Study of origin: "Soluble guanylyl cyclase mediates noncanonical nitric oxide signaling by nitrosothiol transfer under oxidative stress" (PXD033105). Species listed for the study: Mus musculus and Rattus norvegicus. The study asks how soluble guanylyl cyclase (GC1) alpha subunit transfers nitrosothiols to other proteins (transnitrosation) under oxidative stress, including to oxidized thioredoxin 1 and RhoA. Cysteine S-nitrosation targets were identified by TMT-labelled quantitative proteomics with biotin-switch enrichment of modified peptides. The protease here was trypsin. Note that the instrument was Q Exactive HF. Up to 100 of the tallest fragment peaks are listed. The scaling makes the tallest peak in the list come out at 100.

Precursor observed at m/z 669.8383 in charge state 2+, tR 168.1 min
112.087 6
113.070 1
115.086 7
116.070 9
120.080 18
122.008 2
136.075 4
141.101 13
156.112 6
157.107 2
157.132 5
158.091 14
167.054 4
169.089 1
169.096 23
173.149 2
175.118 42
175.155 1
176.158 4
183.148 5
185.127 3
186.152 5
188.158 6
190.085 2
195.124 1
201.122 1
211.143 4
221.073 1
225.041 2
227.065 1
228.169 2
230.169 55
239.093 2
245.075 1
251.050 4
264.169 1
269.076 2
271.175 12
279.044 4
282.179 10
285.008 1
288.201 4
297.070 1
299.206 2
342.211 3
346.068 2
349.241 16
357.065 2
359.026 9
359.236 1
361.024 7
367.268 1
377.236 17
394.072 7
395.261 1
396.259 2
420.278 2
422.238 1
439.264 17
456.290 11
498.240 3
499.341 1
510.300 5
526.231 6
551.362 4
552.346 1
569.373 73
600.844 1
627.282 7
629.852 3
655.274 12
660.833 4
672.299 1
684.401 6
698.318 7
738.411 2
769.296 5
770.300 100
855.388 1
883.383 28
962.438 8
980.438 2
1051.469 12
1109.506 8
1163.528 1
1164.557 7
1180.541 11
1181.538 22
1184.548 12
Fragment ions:
  175.118 y1 +R
  288.201 y2 +L
  359.236 y3 +A
  456.290 y4 +P
  569.373 y5 +L
  684.401 y6 +D
  962.438 y8 +C[+45.9877]E
  377.236 b1 +[+229.1629]-F
  526.231 b2 +C[+45.9877]
  655.274 b3 +E
  770.300 b4 +D
  883.383 b5 +L
  980.438 b6 +P
  1051.469 b7 +A
  1164.557 b8 +L
  157.107 y1-H2O
  158.091 y1-NH3
  271.175 y2-NH3
  342.211 y3-NH3
  439.264 y4-NH3
  552.346 y5-NH3
  349.241 a1
  498.240 a2
  627.282 a3
  855.388 a5
  660.833 prec-H2O 2+
  141.101 internal-PA-CO
  157.132 internal-AL-CO
  169.096 internal-PA
  183.148 internal-LP-CO
  185.127 internal-AL
  211.143 internal-LP
  227.065 internal-ED-H2O
  245.075 internal-ED
  251.050 internal-C[+45.9877]E-CO
  279.044 internal-C[+45.9877]E
  282.179 internal-LPA
  394.072 internal-C[+45.9877]ED
  395.261 internal-LPAL
  112.087 R-NH3 immonium
  120.080 F immonium
  230.169 tag ion
Shortlist:
  [+229.1629]-FC[+45.9877]EDLPALR (0.99)
PTMs: a TMT 6/10/11-plex tag on the N-terminus and methylthio (MMTS) blocking on C2; Calculated monoisotopic mass: 1337.6675 Da; Mass error: -4.0 ppm; Intensity explained: 76%; Bond coverage: 8 of 8; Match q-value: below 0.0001; Residues whose order the peaks leave open: none